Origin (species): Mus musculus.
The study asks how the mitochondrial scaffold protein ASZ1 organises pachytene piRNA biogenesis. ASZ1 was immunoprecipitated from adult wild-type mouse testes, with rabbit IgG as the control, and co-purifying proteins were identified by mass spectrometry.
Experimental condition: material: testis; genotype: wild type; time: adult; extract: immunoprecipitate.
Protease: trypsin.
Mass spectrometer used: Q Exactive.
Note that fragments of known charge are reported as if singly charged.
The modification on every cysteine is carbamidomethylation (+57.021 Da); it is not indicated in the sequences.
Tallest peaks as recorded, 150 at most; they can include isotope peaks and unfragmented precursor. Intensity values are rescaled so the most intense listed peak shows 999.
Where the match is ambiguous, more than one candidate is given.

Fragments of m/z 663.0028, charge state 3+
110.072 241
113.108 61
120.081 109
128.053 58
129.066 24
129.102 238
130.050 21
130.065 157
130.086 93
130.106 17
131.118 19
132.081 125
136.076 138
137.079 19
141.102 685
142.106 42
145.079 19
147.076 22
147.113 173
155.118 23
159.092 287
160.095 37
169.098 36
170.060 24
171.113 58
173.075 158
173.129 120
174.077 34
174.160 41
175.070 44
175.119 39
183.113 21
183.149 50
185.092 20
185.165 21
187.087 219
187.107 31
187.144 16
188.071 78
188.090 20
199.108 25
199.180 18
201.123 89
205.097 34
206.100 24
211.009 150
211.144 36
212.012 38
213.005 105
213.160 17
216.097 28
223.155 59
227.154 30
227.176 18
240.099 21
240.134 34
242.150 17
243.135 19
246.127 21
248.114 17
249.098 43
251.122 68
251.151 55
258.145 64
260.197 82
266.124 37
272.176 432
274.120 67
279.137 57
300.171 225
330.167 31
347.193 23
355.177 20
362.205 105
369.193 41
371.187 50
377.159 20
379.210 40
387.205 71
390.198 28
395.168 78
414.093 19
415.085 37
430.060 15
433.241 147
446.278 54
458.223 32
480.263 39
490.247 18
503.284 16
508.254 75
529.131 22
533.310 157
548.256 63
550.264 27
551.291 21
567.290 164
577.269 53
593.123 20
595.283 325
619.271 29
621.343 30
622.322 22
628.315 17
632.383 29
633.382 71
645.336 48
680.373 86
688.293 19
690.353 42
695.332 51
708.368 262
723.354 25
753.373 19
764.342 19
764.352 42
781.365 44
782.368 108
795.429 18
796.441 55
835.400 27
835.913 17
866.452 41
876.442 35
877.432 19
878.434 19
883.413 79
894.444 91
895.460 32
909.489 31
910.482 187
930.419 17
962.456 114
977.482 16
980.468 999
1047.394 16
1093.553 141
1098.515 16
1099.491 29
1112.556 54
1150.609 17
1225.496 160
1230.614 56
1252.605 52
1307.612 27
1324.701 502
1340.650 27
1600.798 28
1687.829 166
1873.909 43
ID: LWSLEQHIPTSFDASQK
Est. probability: 99%
Lower-ranked matches: -
Chemical formula: C90H135N23O28; Calculated mass: 1985.9847 Da; Error: +0.9 ppm; Cleavages seen: 12 of 16; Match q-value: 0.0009; Source protein: Glycerol-3-phosphate acyltransferase 2, mitochondrial (Gpat2, Q14DK4); Location: 97-113; Measured neutral mass: 1985.987 Da; Peptide ends: one end was not made by the enzyme; Stretches of unproven order: L4-Q6, F12-D13, S15-Q16
Fragment ions: immonium H = 110.072 | immonium F = 120.081 | y1-H2O = 129.102 | y1-NH3 = 130.086 | y1 = 147.113 | immonium W = 159.092 | immonium W iso1 = 160.095 | y2-NH3 = 258.145 | y5-NH3++ = 266.124 | a2 = 272.176 | b2 = 300.171 | internal SLE = 330.167 | y3 = 362.205 | b3-H2O = 369.193 | internal EQH-H2O = 377.159 | internal QHI = 379.210 | b3 = 387.205 | internal EQH = 395.168 | y4 = 433.241 | internal SLEQ = 458.223 | internal LEQH = 508.254 | internal PTSFDA = 619.271 | y6 = 695.332 | y7-H2O = 764.352 | y7 = 782.368 | a7 = 866.452 | b7-H2O = 876.442 | y8 = 883.413 | b7 = 894.444 | y9-H2O = 962.456 | y9 = 980.468 | y10 = 1093.553 | y11 = 1230.614 | y12-H2O = 1340.650 | y14 = 1600.798 | y15 = 1687.829 | y16 = 1873.909